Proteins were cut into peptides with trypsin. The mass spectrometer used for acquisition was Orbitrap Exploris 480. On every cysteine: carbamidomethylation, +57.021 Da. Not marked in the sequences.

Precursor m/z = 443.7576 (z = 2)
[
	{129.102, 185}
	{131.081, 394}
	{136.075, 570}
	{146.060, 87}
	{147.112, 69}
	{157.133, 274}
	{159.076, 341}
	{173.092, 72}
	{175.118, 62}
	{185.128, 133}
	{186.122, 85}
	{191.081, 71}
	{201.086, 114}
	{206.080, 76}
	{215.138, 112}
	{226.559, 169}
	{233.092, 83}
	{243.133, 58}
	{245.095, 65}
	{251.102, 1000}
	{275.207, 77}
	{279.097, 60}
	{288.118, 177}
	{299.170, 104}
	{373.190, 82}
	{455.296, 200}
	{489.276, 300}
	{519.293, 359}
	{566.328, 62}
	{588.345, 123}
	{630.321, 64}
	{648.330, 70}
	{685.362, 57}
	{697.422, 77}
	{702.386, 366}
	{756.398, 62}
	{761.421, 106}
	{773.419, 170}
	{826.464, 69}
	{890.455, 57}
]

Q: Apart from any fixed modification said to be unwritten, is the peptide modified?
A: No, there is none to report.

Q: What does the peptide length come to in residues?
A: The peptide has 8 residues.

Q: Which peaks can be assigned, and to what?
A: 157.133 (a2); 175.118 (y1); 185.128 (b2); 299.170 (b3); 489.276 (y4); 588.345 (y5); 685.362 (y6-NH3); 702.386 (y6); 756.398 (y7-NH3); 773.419 (y7)

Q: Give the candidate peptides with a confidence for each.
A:
  LANVSINR: 99%